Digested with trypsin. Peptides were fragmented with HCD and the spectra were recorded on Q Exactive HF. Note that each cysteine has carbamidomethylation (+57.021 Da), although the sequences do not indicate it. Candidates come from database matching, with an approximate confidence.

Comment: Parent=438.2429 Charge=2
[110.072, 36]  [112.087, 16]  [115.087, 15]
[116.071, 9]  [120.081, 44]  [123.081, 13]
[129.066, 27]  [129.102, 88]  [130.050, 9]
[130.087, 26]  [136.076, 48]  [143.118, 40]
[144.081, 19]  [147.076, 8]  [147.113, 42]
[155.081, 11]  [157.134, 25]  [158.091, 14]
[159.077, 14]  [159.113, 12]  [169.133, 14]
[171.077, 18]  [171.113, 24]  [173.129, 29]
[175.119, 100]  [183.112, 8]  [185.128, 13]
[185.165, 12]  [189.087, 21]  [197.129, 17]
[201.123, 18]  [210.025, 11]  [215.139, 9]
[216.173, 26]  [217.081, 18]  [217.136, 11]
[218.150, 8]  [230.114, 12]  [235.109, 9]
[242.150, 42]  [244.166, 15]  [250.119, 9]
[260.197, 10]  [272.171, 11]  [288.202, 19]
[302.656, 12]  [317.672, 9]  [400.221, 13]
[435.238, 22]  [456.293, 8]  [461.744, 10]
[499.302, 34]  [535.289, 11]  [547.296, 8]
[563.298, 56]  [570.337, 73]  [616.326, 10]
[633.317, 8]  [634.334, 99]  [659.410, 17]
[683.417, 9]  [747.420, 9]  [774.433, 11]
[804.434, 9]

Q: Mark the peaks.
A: 175.119 (y1 +R), 288.202 (y2 +L), 435.238 (y3 +M[+15.9949]), 563.298 (y4 +Q), 634.334 (y5 +A), 317.672 (y5^2), 747.420 (y6 +L), 804.434 (y7 +G), 129.066 (b2 +AG), 242.150 (b3 +L), 158.091 (y1-NH3), 499.302 (y4-CH4SO), 570.337 (y5-CH4SO), 683.417 (y6-CH4SO), 112.087 (immonium R-NH3)

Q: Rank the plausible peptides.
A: AGLAQM[+15.9949]LR
Posterior probability: 99%

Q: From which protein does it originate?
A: PdxS/SNZ N-terminal domain-containing protein (LOC100842713, I1H4K1), residues 31 to 38.

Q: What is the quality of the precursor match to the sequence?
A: Theoretical m/z = 438.2420, thus error = +2.0 ppm.

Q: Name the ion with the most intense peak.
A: The ion observed at m/z 175.119 is y1. It represents the last residue (R), charge 1+.